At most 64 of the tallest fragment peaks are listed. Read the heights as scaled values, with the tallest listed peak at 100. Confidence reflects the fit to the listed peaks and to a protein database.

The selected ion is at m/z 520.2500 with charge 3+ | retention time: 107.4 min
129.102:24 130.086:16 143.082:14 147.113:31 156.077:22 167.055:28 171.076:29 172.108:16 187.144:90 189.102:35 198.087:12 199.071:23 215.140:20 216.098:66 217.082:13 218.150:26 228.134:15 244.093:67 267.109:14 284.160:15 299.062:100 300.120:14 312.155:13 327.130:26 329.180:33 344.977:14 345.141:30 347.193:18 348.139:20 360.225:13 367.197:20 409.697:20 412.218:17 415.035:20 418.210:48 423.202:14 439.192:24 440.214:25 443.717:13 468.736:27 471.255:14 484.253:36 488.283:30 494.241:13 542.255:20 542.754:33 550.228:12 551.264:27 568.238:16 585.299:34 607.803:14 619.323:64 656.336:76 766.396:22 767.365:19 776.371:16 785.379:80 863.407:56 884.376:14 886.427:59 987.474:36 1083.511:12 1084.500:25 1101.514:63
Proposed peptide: [Carbamidomethyl]-ADTINTTEATHEAK, probability 0.65; else AD[Carbamidomethyl]TINTTEATHEAK, probability 0.05
Observed mass: 1557.728 Da
Peaks accounted for (top candidate):
m/z 147.113: y1 +K
m/z 218.150: y2 +A
m/z 347.193: y3 +E
m/z 484.253: y4 +H
m/z 585.299: y5 +T
m/z 656.336: y6 +A
m/z 785.379: y7 +E
m/z 886.427: y8 +T
m/z 443.717: y8 2+
m/z 987.474: y9 +T
m/z 494.241: y9 2+
m/z 1101.514: y10 +N
m/z 551.264: y10 2+
m/z 607.803: y11 2+ +I
m/z 244.093: b2 +[Carbamidomethyl]-AD
m/z 345.141: b3 +T
m/z 129.102: y1-H2O
m/z 130.086: y1-NH3
m/z 329.180: y3-H2O
m/z 767.365: y7-H2O
m/z 1083.511: y10-H2O
m/z 1084.500: y10-NH3
m/z 542.255: y10-H2O 2+
m/z 542.754: y10-NH3 2+
m/z 327.130: b3-H2O
m/z 440.214: b4-H2O
m/z 216.098: a2
m/z 187.144: internal TI-CO
m/z 199.071: internal DT-H2O
m/z 215.140: internal TI
m/z 217.082: internal DT
m/z 228.134: internal IN
m/z 267.109: internal HE
m/z 439.192: internal EATH

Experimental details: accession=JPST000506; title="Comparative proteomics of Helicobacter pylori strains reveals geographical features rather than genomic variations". Recorded for this sample: organism: Helicobacter pylori. Enzyme: trypsin.